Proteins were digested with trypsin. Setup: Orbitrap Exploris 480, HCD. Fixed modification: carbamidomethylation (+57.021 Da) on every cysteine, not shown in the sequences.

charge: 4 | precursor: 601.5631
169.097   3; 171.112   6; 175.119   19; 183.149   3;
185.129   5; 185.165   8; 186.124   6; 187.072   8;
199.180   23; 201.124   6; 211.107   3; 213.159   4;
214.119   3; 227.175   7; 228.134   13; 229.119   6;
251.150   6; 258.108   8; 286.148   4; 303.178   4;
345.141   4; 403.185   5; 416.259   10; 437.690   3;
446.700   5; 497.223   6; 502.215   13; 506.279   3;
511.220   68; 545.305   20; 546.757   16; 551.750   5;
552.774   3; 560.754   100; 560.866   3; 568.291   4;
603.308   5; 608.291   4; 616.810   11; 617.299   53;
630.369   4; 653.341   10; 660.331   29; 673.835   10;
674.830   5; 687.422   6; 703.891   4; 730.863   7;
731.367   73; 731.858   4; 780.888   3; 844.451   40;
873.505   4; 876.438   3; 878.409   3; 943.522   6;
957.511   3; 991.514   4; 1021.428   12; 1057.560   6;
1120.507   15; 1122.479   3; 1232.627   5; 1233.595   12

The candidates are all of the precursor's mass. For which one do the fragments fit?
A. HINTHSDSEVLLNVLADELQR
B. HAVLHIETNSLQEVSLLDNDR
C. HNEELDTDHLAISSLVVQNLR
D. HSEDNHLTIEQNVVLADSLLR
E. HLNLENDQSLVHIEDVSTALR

A, HINTHSDSEVLLNVLADELQR. For the b and y ions, the match counts are 21 for A, 2 for B, 1 for C, 1 for D and 2 for E.

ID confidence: very high
Explained peaks: y1 (175.119); int. LA (185.129); int. VL-CO (185.165); int. NV-CO (186.124); int. AD (187.072); int. LL-CO (199.180); int. EV-CO (201.124); int. EV-H2O (211.107); int. VL (213.159); int. NV (214.119); int. LL (227.175); int. IN (228.134); int. EV (229.119); b2 (251.150); y2-NH3 (286.148); y2 (303.178); b7++ (403.185); y3 (416.259); b8-H2O++ (437.690); b8++ (446.700); b9-H2O++ (502.215); b9++ (511.220); y4 (545.305); b10-H2O++ (551.750); b10++ (560.754); b5 (603.308); b11-H2O++ (608.291); b11++ (617.299); y5 (660.331); b12++ (673.835); b13++ (730.863); y6 (731.367); y7 (844.451); y8 (943.522); b9 (1021.428); y9 (1057.560); b10 (1120.507); b11 (1233.595)